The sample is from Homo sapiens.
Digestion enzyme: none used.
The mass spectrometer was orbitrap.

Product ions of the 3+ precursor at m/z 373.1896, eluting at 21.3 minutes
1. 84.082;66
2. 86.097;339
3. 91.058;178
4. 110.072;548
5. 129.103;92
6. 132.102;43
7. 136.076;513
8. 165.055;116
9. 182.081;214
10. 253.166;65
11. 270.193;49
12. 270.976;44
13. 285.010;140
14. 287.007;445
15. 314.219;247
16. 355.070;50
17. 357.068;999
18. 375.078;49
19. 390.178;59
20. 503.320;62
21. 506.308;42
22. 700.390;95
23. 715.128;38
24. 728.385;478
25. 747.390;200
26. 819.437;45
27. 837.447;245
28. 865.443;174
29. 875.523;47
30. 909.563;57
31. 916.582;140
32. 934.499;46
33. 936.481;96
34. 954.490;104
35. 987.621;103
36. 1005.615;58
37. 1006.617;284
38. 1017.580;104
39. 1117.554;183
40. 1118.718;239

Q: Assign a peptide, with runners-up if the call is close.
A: IRYTGHHAY
Probability: 0.99

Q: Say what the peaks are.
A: 110.072: imm. H | 136.076: imm. Y | 728.385: b6 | 86.097: imm. L/I | 837.447: a7 | 182.081: y1 | 1117.554: precursor | 865.443: b7 | 936.481: b8 | 700.390: a6 | 253.166: b2-NH3 | 390.178: y3 | 270.193: b2

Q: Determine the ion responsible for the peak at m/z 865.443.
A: The peak at m/z 865.443 is b7: the first 7 residues (IRYTGHH), charge 1+.

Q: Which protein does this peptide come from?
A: Protein-lysine 6-oxidase (LOX, P28300), residues 400 to 408.

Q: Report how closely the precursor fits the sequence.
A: Taking 373.1894 as the calculated m/z, the error equals +0.4 ppm.